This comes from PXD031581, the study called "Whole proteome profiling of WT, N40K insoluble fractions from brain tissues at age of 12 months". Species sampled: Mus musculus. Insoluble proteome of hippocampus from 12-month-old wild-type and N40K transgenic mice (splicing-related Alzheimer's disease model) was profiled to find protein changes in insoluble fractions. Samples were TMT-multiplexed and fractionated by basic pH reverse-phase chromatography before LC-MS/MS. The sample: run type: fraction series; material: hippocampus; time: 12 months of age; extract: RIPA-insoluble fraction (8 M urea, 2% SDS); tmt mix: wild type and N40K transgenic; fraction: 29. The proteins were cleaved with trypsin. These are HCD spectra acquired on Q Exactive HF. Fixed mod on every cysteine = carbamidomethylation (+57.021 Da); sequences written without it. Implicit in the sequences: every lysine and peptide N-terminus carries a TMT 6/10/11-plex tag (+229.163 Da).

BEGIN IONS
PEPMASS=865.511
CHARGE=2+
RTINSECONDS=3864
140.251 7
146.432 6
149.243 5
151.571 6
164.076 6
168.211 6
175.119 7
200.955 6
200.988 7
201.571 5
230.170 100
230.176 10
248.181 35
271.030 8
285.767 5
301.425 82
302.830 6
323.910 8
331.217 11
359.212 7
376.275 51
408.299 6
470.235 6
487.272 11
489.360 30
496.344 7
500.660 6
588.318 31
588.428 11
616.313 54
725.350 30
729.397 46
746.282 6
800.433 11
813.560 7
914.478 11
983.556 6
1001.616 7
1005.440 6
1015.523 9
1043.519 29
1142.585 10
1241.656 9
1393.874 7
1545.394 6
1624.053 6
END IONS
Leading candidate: EQELANEVVIK
P(correct): 0.99
Other candidates: none found
Calculated mass: 1729.0027 Da
Bonds covered: 10 of 10
Protein match: Dynein regulatory complex subunit 4 (Gas8, Q60779)
Observed mass: 1729.007 Da
Peak assignments:
ion	m/z
cleaved tag	230.170
a_1	331.217
b_1	359.212
y_1	376.275
b_2	487.272
y_2	489.360
a_3	588.318
y_3	588.428
b_3	616.313
b_4	729.397
b_5	800.433
b_6	914.478
y_7	1001.616
a_7	1015.523
b_7	1043.519
b_8	1142.585
b_9	1241.656